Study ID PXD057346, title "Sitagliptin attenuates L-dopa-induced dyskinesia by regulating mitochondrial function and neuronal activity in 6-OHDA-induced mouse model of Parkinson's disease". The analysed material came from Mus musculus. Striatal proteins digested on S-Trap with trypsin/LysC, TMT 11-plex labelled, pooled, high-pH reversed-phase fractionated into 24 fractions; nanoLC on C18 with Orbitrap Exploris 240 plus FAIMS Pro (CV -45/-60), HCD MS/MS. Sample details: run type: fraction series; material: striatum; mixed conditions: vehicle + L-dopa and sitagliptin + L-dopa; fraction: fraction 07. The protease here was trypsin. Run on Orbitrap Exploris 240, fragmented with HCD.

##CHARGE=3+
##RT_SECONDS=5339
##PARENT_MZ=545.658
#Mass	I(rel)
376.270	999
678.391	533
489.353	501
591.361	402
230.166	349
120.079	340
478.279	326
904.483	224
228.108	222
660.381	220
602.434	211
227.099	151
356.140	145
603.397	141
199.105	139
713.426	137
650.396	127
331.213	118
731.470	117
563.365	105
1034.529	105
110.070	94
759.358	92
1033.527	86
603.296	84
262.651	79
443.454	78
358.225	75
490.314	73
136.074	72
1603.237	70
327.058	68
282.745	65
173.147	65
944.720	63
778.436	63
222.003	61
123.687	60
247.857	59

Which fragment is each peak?
376.27 (y1 +K(tmt)); 489.35 (y2 +I); 602.43 (y3 +L); 731.47 (y4 +E); 331.21 (b1 +(tmt)-T); 478.28 (b2 +F); 591.36 (b3 +I); 678.39 (b4 +S); 904.48 (b6 +PE); 1033.53 (b7 +E); 660.38 (b4-H2O); 563.37 (a3); 650.40 (a4); 199.11 (PE-CO internal); 227.10 (PE internal); 356.14 (PEE internal); 120.08 (imm. F); 230.17 (whole tag); 1034.53 (b7 isotope)

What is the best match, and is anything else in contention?
(tmt)-TFISPEELIK(tmt), probability 99%

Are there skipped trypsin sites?
None present.

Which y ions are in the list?
y1, y2, y3 and y4.

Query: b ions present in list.
b1, b2, b3, b4, b6 and b7.